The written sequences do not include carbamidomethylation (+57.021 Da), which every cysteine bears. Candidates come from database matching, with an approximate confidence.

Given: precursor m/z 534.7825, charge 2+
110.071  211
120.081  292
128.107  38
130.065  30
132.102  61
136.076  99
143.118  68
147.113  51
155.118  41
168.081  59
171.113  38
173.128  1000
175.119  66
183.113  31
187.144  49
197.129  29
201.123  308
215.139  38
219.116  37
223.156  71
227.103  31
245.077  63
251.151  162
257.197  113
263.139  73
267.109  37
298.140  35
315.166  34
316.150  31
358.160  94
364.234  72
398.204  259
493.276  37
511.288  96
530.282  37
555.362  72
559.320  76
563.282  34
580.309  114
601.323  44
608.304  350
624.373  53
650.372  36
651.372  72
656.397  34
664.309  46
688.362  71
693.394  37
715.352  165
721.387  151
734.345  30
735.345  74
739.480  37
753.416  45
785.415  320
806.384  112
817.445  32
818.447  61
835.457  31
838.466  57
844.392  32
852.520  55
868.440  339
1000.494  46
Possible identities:
1) TVDEILHIE, probability 99%
Formula: C47H77N11O17
Mass error: +0.5 ppm
Backbone bonds with an ion: 5 of 8
Cleavage: one end was not made by the enzyme
Stretches of unproven order: T1-V2, H7-E9
Peaks accounted for:
173.128 a2
868.440 y7
201.123 b2
398.204 y3
110.071 imm H
511.288 y4
358.160 internal DEI
364.234 internal ILH
624.373 y5
753.416 y6
493.276 y4-H2O
298.140 b3-H2O
183.113 b2-H2O
316.150 b3

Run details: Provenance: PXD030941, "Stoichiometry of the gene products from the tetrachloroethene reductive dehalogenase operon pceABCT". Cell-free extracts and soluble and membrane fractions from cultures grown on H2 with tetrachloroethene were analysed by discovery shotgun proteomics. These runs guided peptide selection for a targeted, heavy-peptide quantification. The digesting enzyme was trypsin. For these measurements the instrument was Orbitrap Exploris 480.